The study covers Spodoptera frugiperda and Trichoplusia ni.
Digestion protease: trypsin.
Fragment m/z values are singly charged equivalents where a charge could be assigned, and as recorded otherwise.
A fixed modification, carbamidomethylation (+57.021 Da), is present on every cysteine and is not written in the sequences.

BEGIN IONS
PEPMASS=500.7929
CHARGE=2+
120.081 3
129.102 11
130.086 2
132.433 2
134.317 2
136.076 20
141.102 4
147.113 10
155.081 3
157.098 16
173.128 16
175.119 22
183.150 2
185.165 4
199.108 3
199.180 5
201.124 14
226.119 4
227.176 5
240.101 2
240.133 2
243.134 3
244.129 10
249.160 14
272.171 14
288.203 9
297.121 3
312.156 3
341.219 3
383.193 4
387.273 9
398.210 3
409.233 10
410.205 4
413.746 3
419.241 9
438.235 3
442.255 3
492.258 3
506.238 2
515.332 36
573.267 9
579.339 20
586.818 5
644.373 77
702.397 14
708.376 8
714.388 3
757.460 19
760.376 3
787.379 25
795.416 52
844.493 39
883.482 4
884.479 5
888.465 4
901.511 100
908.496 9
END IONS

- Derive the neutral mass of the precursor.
  It comes to 999.571 Da, via (m/z − 1.00728) × 2.

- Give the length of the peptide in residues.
  Residue count: 9.

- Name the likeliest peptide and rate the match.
  VGSLEQVIR 99%

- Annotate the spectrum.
  * 175.119 = y1
* 288.203 = y2
* 387.273 = y3
* 515.332 = y4
* 644.373 = y5
* 757.460 = y6
* 844.493 = y7
* 901.511 = y8
* 157.098 = b2
* 244.129 = b3
* 413.746 = y7-H2O++
* 884.479 = y8-NH3
* 442.255 = y8-H2O++
* 226.119 = b3-H2O
* 129.102 = a2
* 173.128 = internal SL-CO
* 201.124 = internal SL
* 243.134 = internal LE
* 341.219 = internal QVI

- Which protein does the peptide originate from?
  Eukaryotic translation initiation factor 3 subunit A (LOC118274470, A0A9R0DT39, Spodoptera frugiperda), residues 85 to 93 (not unique: other genes encoding it, 2).

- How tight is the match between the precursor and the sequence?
  0.0 ppm, based on a calculated m/z of 500.7929.

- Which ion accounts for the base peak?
  m/z 901.511 is identified as y8, representing the last 8 residues (GSLEQVIR), charge 1+.